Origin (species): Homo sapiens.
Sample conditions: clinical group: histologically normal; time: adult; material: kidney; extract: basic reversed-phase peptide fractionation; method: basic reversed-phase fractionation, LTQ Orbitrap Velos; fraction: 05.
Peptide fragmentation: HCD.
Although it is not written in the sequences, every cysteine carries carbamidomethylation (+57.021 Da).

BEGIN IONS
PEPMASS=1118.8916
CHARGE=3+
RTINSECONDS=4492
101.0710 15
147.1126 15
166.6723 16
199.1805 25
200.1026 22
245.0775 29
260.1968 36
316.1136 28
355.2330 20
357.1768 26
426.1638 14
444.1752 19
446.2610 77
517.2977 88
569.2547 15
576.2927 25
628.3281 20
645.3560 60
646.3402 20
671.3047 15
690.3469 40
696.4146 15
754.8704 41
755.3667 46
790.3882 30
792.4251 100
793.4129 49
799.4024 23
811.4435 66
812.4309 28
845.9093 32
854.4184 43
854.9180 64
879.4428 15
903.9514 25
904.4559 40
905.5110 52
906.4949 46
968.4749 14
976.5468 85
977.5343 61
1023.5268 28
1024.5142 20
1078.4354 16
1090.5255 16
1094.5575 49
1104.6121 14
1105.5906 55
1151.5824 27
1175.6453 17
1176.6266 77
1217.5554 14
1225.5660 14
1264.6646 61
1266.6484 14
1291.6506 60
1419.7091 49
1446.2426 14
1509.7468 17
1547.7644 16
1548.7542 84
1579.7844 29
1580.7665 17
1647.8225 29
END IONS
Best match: LLQANRDPDAGIDEAQVEQDAQ(+0.98)ALFQAGELK (fairly high) / LLQANRDPDAGIDEAQVEQDAQALFQ(+0.98)AGELK (very low) / LLQANRDPDAGIDEAQVEQ(+0.98)DAQALFQAGELK (very low)
PTMs: deamidation on Q22; Precursor error: +4.6 ppm; Protein match: Annexin A5 (ANXA5, P08758); Location: 156-186; Taxon: Homo sapiens; Stretches of unproven order: L1-Q3, A4-R6, P8-D9, G28-E29
Fragment assignments under the best match: 101.0710 -> immonium Q | 147.1126 -> y1 | 199.1805 -> a2 | 200.1026 -> int. QA | 245.0775 -> int. DE | 260.1968 -> y2 | 316.1136 -> int. DEA | 355.2330 -> b3 | 357.1768 -> int. QVE | 444.1752 -> int. DEAQ | 446.2610 -> y4 | 517.2977 -> y5 | 569.2547 -> int. PDAGID | 576.2927 -> b11^2+ | 628.3281 -> y6-17 | 645.3560 -> y6 | 690.3469 -> b13^2+ | 696.4146 -> b6 | 754.8704 -> b14^2+ | 755.3667 -> b14^2+ iso1 | 790.3882 -> b15^2+ | 792.4251 -> y7 | 811.4435 -> b7 | 845.9093 -> b16-17^2+ | 854.4184 -> b16^2+ | 854.9180 -> b16^2+ iso1 | 879.4428 -> y16-18^2+ | 903.9514 -> b17^2+ | 904.4559 -> b17^2+ iso1 | 905.5110 -> y8 | 968.4749 -> b18^2+ | 976.5468 -> y9 | 1023.5268 -> b9 | 1094.5575 -> b10 | 1105.5906 -> y10 | 1151.5824 -> b11 | 1176.6266 -> y11 | 1225.5660 -> b23^2+ | 1264.6646 -> b12 | 1291.6506 -> y12 | 1419.7091 -> y13 | 1548.7542 -> y14 | 1579.7844 -> b15 | 1647.8225 -> y15